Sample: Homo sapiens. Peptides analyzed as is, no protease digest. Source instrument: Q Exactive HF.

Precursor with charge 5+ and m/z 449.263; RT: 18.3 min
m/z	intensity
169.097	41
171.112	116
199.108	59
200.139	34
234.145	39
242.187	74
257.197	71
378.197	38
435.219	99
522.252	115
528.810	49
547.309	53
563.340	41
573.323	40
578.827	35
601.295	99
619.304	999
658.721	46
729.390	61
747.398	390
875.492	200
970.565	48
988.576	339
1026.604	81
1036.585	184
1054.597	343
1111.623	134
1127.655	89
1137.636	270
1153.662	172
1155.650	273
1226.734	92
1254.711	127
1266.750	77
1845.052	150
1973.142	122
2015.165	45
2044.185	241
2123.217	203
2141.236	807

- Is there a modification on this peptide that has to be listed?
  No.

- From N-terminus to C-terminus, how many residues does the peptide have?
  The peptide is 22 residues long.

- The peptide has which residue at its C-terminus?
  Lysine, symbol K.

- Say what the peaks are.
  - y2, 234.15
- y4, 378.20
- y5, 435.22
- y6, 522.25
- y7, 619.30
- y8, 747.40
- y9, 875.49
- y10, 988.58
- y18, 1845.05
- y19, 1973.14
- y20, 2044.19
- y21, 2141.24
- b2, 199.11
- b10, 1054.60
- b11, 1155.65
- b12, 1254.71
- y7-H2O, 601.30
- y8-H2O, 729.39
- y10-H2O, 970.57
- y21-H2O, 2123.22
- b10-H2O, 1036.59
- b11-H2O, 1137.64
- a2, 171.11
- a10, 1026.60
- a11, 1127.66
- int(PA), 169.10
- int(AK), 200.14
- int(IK), 242.19
- int(KK), 257.20

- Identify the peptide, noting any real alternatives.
  TPAKKTRPSSTVIKKPSGGSSK
Confidence: 99%
Runners-up: none close